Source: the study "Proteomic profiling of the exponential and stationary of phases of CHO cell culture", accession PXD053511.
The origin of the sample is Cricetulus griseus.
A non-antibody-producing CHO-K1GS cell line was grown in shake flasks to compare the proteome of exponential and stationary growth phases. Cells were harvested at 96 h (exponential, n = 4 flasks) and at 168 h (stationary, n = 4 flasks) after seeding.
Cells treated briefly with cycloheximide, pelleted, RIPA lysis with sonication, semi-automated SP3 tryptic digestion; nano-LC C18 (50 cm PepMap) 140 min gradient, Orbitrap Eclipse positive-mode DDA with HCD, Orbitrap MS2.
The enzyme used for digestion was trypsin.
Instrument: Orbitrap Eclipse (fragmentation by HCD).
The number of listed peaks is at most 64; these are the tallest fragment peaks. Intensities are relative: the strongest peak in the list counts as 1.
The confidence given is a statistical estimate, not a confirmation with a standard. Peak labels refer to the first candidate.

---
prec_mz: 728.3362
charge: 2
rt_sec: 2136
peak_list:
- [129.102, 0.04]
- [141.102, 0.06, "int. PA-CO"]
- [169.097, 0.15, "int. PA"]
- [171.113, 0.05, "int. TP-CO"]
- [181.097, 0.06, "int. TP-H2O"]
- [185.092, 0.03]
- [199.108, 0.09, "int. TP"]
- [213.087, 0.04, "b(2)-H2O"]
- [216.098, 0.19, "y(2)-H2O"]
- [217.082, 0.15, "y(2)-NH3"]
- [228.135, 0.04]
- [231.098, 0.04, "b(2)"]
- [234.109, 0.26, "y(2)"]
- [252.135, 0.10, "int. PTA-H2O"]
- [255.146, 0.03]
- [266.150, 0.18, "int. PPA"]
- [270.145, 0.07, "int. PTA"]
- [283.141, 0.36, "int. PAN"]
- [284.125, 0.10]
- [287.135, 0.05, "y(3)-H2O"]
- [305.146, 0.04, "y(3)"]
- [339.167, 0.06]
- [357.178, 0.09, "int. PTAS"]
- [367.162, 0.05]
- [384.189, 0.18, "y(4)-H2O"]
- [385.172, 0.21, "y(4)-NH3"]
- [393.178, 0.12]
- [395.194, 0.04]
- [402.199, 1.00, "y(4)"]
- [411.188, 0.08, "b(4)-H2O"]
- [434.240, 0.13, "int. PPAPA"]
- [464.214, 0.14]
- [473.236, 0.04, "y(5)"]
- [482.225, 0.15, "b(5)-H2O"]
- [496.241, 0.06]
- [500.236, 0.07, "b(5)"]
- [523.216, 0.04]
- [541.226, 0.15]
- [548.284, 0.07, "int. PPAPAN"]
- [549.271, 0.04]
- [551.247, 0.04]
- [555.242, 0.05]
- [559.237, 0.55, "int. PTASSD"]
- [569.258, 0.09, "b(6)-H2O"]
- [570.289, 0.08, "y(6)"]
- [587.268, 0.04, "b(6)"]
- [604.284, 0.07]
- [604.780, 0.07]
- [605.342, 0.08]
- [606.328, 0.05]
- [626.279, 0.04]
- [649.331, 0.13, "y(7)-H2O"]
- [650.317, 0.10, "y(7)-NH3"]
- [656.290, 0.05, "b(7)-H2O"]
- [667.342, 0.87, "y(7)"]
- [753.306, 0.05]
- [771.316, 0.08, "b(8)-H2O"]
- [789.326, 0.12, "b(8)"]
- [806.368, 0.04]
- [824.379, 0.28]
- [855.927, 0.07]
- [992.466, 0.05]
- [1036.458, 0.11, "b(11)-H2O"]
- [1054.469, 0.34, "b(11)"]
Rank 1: ETPTASSDPPAPANT
Conf.: 99%
Mods: none
Theoretical neutral mass: 1454.6525 Da
Matched intensity: 78%
Cleavages seen: 9 of 14
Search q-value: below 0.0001